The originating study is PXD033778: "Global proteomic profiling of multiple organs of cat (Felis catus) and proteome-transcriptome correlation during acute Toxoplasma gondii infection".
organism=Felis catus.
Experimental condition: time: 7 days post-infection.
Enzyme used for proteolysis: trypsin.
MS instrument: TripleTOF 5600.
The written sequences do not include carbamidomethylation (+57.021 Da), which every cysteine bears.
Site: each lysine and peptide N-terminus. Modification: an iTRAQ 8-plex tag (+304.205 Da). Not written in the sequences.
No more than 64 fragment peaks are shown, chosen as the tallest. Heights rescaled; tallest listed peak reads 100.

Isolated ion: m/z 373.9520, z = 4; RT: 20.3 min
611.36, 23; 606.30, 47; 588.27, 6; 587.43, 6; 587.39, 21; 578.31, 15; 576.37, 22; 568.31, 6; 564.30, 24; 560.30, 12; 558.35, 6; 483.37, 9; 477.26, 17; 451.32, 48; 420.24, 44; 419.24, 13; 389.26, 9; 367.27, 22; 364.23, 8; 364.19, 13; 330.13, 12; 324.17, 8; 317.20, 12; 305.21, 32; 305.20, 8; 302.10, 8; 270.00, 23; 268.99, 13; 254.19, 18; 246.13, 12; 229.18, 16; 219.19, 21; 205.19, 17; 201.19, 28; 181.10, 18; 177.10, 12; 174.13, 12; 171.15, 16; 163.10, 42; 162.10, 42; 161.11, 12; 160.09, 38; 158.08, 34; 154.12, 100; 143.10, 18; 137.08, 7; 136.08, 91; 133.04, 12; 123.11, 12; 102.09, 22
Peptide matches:
1. DGEIYCK 0.90
2. DGELYCK 0.10
Mass alone cannot separate the I and L versions.
Mods: only the fixed ones; Molecular formula: C51[13C]14H105N15[15N]2O20S; Precursor mass error: -4.3 ppm; Backbone bonds with an ion: 5 of 6; Stretches of unproven order: I4-Y5
Fragment ions, assuming the first: {"133.04": "immonium C(cam)", "136.08": "immonium Y", "305.21": "intact tag", "420.24": "b1+", "451.32": "y1+", "477.26": "b2+", "578.31": "a3+", "606.30": "b3+", "611.36": "y2+"}